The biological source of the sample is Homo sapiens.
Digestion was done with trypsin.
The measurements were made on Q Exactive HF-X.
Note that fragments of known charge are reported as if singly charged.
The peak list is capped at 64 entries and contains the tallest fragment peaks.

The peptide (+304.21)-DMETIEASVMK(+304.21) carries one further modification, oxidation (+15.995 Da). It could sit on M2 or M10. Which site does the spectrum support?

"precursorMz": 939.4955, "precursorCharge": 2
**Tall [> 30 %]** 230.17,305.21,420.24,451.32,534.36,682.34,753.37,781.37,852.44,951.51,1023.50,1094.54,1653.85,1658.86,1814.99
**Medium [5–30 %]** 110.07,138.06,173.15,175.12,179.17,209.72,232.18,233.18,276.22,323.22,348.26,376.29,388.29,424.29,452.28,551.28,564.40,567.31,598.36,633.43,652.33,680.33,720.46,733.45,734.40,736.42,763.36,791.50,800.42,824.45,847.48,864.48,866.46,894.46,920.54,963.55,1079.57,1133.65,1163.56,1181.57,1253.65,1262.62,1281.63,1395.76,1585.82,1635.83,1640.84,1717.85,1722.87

The site that agrees with b4 at 781.37, b6 at 1023.50 and b7 at 1094.54 is M10 and not M2. So it is M10: (+304.21)-DMETIEASVM(+15.99)K(+304.21).

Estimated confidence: 99%
Assigned peaks: 305.21 (tag ion), 420.24 (b1), 451.32 (y1), 534.36 (y2-64), 551.28 (b2), 598.36 (y2), 633.43 (y3-64), 652.33 (a3), 680.33 (b3), 720.46 (y4-64), 753.37 (a4), 763.36 (b4-18), 781.37 (b4), 791.50 (y5-64), 866.46 (a5), 894.46 (b5), 920.54 (y6-64), 1023.50 (b6), 1094.54 (b7), 1163.56 (b8-18), 1181.57 (b8), 1262.62 (b9-18)